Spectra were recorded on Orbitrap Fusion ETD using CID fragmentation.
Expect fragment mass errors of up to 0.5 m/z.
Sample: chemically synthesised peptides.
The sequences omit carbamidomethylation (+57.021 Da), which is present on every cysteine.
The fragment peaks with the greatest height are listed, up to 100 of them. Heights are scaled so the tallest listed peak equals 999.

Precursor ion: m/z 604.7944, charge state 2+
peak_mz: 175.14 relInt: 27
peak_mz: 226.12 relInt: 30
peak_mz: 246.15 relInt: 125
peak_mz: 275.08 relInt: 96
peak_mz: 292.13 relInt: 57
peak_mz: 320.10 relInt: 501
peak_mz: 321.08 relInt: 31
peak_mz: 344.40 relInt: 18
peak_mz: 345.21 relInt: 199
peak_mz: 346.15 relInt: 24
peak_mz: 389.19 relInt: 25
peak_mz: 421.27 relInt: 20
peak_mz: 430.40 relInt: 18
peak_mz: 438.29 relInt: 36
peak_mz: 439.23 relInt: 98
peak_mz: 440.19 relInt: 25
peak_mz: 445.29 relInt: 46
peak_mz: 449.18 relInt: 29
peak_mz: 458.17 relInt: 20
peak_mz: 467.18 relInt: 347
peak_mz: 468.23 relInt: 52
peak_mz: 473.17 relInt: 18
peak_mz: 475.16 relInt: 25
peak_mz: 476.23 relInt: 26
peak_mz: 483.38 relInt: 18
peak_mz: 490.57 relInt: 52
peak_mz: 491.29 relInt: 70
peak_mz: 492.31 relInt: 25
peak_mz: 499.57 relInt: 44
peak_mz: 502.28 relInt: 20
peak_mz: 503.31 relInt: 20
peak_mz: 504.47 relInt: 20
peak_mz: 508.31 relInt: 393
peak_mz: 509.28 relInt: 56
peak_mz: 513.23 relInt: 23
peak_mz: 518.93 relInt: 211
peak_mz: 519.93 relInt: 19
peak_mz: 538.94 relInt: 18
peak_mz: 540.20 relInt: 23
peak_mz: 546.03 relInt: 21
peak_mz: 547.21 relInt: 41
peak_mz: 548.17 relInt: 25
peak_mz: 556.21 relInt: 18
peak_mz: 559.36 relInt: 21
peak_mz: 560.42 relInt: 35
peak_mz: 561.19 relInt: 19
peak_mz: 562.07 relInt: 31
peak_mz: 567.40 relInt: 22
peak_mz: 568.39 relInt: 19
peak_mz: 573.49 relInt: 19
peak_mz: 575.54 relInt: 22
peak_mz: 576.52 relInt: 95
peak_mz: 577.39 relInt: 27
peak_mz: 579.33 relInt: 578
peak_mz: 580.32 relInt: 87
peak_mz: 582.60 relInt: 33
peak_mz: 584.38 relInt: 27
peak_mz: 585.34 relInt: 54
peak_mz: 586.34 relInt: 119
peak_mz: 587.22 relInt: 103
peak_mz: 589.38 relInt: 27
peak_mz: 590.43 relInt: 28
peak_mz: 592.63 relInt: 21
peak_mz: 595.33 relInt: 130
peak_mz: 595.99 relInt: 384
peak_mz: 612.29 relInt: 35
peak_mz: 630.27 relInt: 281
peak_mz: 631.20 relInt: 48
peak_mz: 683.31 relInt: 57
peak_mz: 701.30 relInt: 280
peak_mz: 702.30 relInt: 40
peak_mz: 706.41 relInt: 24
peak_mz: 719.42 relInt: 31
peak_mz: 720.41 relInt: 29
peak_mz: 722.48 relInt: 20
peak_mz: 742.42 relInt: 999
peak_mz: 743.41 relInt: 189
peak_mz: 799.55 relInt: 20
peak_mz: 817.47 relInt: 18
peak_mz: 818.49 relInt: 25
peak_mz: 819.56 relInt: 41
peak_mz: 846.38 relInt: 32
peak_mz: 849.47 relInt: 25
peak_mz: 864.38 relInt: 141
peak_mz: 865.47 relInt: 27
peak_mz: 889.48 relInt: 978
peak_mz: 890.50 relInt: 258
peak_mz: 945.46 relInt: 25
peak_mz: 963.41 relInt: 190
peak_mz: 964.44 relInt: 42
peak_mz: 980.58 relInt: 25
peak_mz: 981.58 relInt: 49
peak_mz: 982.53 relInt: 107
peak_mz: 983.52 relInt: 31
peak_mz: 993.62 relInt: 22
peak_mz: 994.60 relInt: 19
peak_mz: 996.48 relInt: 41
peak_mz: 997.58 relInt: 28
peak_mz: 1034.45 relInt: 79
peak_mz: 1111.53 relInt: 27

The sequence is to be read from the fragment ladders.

Precursor (2+) at m/z 604.7944: neutral mass 1207.574 Da.

y series from the C-terminal end, starting value H2O + H+ (19.018):
y1 175.14: +156.12 = R
y2 246.15: +71.01 = A
y3 345.21: +99.06 = V
y4 508.31: +163.10 = Y
y5 579.33: +71.02 = A
y6 742.42: +163.09 = Y
y7 889.48: +147.06 = F
Remainder from the last y ion to MH+: 319.10 = a gap (could be R + Y, in either order)

b series | from N-terminus | start H+ (1.007):
b 320.10: +319.09 = a gap (could be R + Y, in either order)
b 467.18: +147.08 = F
b 630.27: +163.09 = Y
b 701.30: +71.03 = A
b 864.38: +163.08 = Y
b 963.41: +99.03 = V
b 1034.45: +71.04 = A
The whole peptide (MH+ - H2O) lies 156.12 above the last b ion, matching R

Partial sequence: <gap 319.09>FYAYVAR.

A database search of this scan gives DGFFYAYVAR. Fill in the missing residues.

319.09 = DGF (calculated 319.117)
Calculated mass 1207.566 Da; observed 1207.574 Da.

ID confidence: firm
Identified fragments: 175.14: y1 | 246.15: y2 | 345.21: y3 | 508.31: y4 | 579.33: y5 | 742.42: y6 | 889.48: y7 | 445.29: y7++ | 518.93: y8++ | 320.10: b3 | 467.18: b4 | 630.27: b5 | 701.30: b6 | 864.38: b7 | 963.41: b8 | 1034.45: b9 | 491.29: y4-NH3 | 449.18: b4-H2O | 612.29: b5-H2O | 683.31: b6-H2O | 846.38: b7-H2O | 945.46: b8-H2O | 292.13: a3 | 439.23: a4 | 595.99: parent-H2O++ | 468.23: b4 iso1 | 492.31: y4-NH3 iso1 | 509.28: y4 iso1 | 580.32: y5 iso1 | 631.20: b5 iso1 | 702.30: b6 iso1 | 743.41: y6 iso1 | 865.47: b7 iso1 | 890.50: y7 iso1 | 964.44: b8 iso1